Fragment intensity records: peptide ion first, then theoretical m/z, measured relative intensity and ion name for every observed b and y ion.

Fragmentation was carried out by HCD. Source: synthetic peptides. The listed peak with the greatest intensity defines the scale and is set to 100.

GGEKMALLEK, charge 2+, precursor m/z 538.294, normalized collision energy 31
115.050	11	b2
147.113	76	y1
244.093	9	b3
276.155	50	y2
344.178	2	b7(2+)
372.188	12	b4
389.239	32	y3
416.752	33	y7(2+)
481.273	10	y8(2+)
502.324	18	y4
503.228	24	b5
509.784	26	y9(2+)
573.361	48	y5
574.265	35	b6
687.349	79	b7
704.401	100	y6
800.433	54	b8
832.496	34	y7
929.476	27	b9
961.539	4	y8

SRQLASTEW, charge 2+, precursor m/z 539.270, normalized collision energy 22
205.097	53	y1
244.140	2	b2
334.140	7	y2
372.704	1	b7(2+)
435.187	3	y3
437.225	4	b8(2+)
485.283	8	b4
522.219	6	y4
556.320	21	b5
593.257	3	y5
643.352	11	b6
744.400	21	b7
873.442	100	b8

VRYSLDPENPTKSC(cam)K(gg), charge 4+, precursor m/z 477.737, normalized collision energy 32
131.081	2	y1(2+)
253.640	1	b4(2+)
256.177	7	b2
261.156	17	y1
278.809	1	y6(3+)
367.695	7	b6(2+)
392.189	2	y9(3+)
416.222	2	b7(2+)
417.711	29	y6(2+)
419.240	3	b3
421.186	5	y2
474.732	3	y7(2+)
506.272	37	b4
508.218	8	y3
539.253	2	y8(2+)
587.780	11	y9(2+)
619.356	24	b5
734.383	100	b6
737.361	11	y5
831.436	4	b7
834.414	21	y6
948.457	4	y7
960.479	8	b8
1074.521	1	b9

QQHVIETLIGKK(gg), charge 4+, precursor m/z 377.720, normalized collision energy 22
247.130	6	b4(2+)
261.156	13	y1
280.182	5	y4(2+)
303.672	9	b5(2+)
336.724	5	y5(2+)
368.193	8	b6(2+)
389.251	100	y2
394.183	20	b3
418.717	31	b7(2+)
446.272	76	y3
475.259	19	b8(2+)
493.252	15	b4
559.356	54	y4
672.440	10	y5
735.378	8	b6
773.488	5	y6
836.426	18	b7
949.510	5	b8

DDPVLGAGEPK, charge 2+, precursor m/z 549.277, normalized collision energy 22
231.061	5	b2
244.166	6	y2
328.114	6	b3
427.182	13	b4
430.230	3	y4
434.250	100	y9(2+)
491.764	1	y10(2+)
501.267	3	y5
540.266	13	b5
558.288	28	y6
597.288	2	b6
668.325	2	b7
671.372	19	y7
770.441	4	y8
854.389	3	b9
867.493	10	y9

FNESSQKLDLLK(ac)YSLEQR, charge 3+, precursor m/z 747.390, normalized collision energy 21
175.119	5	y1
262.119	15	b2
303.178	13	y2
391.161	10	b3
398.203	12	y6(2+)
432.220	18	y3
483.256	17	y7(2+)
525.249	4	b9(2+)
539.798	12	y8(2+)
545.304	18	y4
581.791	12	b10(2+)
596.340	3	y9(2+)
632.336	55	y5
638.333	12	b11(2+)
693.284	3	b6
723.385	61	b12(2+)
774.443	4	y12(2+)
795.400	100	y6
804.917	18	b13(2+)
848.433	12	b14(2+)
881.989	20	y14(2+)
904.975	4	b15(2+)
925.505	36	y15(2+)
965.505	39	y7
969.496	4	b16(2+)
990.026	32	y16(2+)
1078.589	10	y8
1162.574	15	b10
1275.658	16	b11

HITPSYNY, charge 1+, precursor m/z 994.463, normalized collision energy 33
251.150	100	b2
296.124	25	y2
352.198	65	b3
459.187	14	y3
546.219	8	y4
643.272	91	y5
744.320	53	y6
813.389	12	b7